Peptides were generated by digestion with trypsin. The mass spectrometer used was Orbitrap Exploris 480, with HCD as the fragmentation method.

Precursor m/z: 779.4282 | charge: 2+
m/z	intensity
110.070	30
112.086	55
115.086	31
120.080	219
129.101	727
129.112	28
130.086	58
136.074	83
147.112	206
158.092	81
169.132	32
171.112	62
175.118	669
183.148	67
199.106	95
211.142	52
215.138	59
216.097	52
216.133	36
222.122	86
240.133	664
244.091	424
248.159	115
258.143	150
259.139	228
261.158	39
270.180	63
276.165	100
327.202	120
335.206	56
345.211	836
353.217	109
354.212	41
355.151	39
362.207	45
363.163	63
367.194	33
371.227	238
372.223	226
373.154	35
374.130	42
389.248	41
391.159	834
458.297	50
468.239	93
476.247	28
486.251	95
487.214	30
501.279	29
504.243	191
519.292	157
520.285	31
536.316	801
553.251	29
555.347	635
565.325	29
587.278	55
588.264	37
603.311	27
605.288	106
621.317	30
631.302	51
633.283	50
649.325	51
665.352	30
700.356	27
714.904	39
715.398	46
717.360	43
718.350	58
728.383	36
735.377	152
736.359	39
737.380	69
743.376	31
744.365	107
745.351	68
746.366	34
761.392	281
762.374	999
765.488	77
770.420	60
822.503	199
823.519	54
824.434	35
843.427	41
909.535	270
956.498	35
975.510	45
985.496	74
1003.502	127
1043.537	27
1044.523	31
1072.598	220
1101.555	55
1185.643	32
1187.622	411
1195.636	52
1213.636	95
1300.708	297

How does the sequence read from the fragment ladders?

The neutral mass calculated from the precursor m/z 779.4282 and charge 2+ is 1556.842 Da.

The y series is read from the C-terminus and starts from water plus a proton (19.018):
y1 147.112: +128.094 = K
y2 248.159: +101.047 = T
y3 345.211: +97.052 = P
y4 458.297: +113.086 = L/I
y5 555.347: +97.050 = P
y7 765.488: +210.141 = a gap that may be L/I + P (this step gives no order)
y8 822.503: +57.015 = G
y9 909.535: +87.032 = S
y10 1072.598: +163.063 = Y
y11 1187.622: +115.024 = D
y12 1300.708: +113.086 = L/I
From the last y ion to the whole peptide (MH+): 257.14 = a gap that may be E + K, or R + T (this step gives no order)

Reading the b ions from the N-terminus, with a proton (1.007) as the start:
b2 258.143: +257.136 = a gap that may be A + W, or E + K, or R + T (this step gives no order)
b3 371.227: +113.084 = L/I
b4 486.251: +115.024 = D
b ion 1003.502: +517.251 = a stretch of undetermined residues
b ion 1213.636: +210.134 = a gap that may be L/I + P (this step gives no order)
Interval from the last b ion to the full peptide (MH+ less H2O): 326.20 = a stretch of undetermined residues

What the steps support is (257.136 Da)LDYSG(210.141 Da)PLPTK; they leave the rest open. Each L may be isoleucine.

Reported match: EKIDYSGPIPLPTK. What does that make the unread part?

257.136 = EK (calculated 257.138)
210.141 = PI (calculated 210.137)
Whole peptide: calculated 1556.845 Da, measured 1556.842.

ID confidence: 99%
What each peak is: y1 147.112, y2 248.159, y3 345.211, y4 458.297, y5 555.347, y7 765.488, y8 822.503, y9 909.535, y10 1072.598, y11 1187.622, y12 1300.708, y13^2 714.904, b2 258.143, b3 371.227, b4 486.251, b9 1003.502, b11 1213.636, y1-H2O 129.101, y1-NH3 130.086, y3-H2O 327.202, b2-H2O 240.133, b3-H2O 353.217, b4-H2O 468.239, b5-H2O 631.302, b9-H2O 985.496, b11-H2O 1195.636, a9 975.510, a11 1185.643, precursor-H2O^2 770.420, Y immonium 136.074